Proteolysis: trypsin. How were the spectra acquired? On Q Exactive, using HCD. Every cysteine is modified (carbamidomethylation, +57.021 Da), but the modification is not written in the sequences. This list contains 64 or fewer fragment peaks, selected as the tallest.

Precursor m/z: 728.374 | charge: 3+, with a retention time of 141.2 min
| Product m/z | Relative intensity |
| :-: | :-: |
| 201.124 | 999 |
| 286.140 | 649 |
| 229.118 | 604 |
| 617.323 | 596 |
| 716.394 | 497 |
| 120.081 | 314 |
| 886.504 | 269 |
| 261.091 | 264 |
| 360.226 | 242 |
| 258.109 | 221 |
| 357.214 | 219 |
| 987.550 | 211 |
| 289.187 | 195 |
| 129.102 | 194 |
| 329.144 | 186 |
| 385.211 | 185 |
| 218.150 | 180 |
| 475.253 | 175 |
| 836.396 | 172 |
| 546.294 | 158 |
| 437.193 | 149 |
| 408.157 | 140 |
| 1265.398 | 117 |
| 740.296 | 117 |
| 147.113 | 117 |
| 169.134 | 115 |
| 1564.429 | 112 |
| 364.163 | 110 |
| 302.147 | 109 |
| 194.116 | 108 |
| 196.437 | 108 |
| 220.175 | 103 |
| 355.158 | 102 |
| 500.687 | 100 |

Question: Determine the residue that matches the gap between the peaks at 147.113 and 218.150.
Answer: The gap comes to 71.037. The residue that fits is alanine (A), residue mass 71.037.

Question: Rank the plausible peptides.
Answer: DLGVMEFFSVATGIVAADAAAK
Reliability: secure
Other contenders: -

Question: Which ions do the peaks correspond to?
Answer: 147.113 is y1; 218.150 is y2; 289.187 is y3; 360.226 is y4; 475.253 is y5; 546.294 is y6; 617.323 is y7; 716.394 is y8; 886.504 is y10; 987.550 is y11; 229.118 is b2; 286.140 is b3; 385.211 is b4; 129.102 is y1-18; 201.124 is a2; 357.214 is a4; 258.109 is int AAD; 261.091 is int ME; 329.144 is int AADA; 408.157 is int MEF; 120.081 is immonium F

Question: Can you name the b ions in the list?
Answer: b2, b3 and b4.

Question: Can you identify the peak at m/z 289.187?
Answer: m/z: 289.187 | Ion: y3 | Description: the last 3 residues (AAK), charge 1+

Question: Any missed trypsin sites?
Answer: Zero missed sites.

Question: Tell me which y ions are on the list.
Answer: y1, y2, y3, y4, y5, y6, y7, y8, y10 and y11.